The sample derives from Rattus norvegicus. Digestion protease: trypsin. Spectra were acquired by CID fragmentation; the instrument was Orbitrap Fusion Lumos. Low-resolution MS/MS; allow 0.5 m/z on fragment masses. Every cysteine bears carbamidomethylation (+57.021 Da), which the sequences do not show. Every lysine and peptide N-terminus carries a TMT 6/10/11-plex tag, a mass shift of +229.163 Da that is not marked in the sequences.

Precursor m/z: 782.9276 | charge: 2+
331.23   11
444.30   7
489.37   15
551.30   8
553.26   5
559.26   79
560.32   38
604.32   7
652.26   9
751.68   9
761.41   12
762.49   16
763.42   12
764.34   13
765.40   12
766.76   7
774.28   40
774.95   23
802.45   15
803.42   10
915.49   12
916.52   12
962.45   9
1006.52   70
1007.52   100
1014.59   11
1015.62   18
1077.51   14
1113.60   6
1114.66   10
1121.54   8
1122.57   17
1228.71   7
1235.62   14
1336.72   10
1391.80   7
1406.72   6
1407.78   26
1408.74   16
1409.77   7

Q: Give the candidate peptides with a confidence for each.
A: TLDGGELVVNYR
Est. probability: 0.99

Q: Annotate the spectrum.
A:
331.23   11 b1
444.30   7 b2
489.37   15 ?
551.30   8 y4
553.26   5 ?
559.26   79 b3
560.32   38 b3 iso1
604.32   7 ?
652.26   9 ?
751.68   9 ?
761.41   12 ?
762.49   16 ?
763.42   12 y6
764.34   13 ?
765.40   12 ?
766.76   7 ?
774.28   40 precursor-H2O²⁺
774.95   23 ?
802.45   15 b6
803.42   10 ?
915.49   12 b7
916.52   12 ?
962.45   9 ?
1006.52   70 y9
1007.52   100 ?
1014.59   11 b8
1015.62   18 ?
1077.51   14 ?
1113.60   6 b9
1114.66   10 ?
1121.54   8 y10
1122.57   17 ?
1228.71   7 ?
1235.62   14 ?
1336.72   10 ?
1391.80   7 ?
1406.72   6 ?
1407.78   26 ?
1408.74   16 ?
1409.77   7 ?

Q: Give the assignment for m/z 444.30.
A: The ion b2 gives the peak at m/z 444.30; it corresponds to the first 2 residues (TL), charge 1+.

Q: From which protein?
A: Galactose mutarotase (Galm, Q66HG4), residues 151 to 162.

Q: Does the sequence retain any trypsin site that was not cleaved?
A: None present.